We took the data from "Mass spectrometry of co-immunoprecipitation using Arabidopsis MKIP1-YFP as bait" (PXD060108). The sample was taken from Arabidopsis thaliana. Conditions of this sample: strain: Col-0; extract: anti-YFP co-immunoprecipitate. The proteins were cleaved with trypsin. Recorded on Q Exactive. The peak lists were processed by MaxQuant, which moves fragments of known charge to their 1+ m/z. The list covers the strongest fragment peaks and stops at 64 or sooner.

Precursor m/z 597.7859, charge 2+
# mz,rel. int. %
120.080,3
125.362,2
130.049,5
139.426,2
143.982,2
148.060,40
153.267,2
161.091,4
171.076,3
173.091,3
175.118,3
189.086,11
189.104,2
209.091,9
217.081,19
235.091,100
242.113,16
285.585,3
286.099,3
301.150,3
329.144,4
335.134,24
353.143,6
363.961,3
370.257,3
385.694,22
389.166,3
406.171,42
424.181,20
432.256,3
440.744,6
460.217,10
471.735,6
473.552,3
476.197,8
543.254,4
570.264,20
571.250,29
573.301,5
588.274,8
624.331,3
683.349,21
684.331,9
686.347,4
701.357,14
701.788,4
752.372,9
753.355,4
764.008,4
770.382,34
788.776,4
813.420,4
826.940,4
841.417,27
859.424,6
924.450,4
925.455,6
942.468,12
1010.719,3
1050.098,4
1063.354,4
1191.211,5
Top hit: QPGSAFISATSE [probable, 90%]
Chemical formula: C51H79N13O20; Calculated monoisotopic mass: 1193.5564 Da; Explained intensity: 68%; Neutral mass: 1193.557 Da; Order taken from the database: Q1-F6, S8-A9
Peak labels:
y2 235.091
y1 148.060
b8-H2O 770.382
b6-NH3 571.250
b9-H2O 841.417
b7-H2O 683.349
b5-NH3 424.181
b6-H2O 570.264
y2-H2O 217.081
internal PGS 242.113
b7 701.357
b10-H2O 942.468
internal TS 189.086
internal PGSAF 460.217
b7-NH3 684.331
b2-NH3 209.091
y5-H2O 476.197
b6 588.274
b9 859.424
b4-NH3 353.143
internal PGSAFI 573.301
y1-H2O 130.049
internal TS-CO 161.091
y4-H2O 389.166
internal TS-H2O 171.076
immonium F 120.080
internal AT 173.091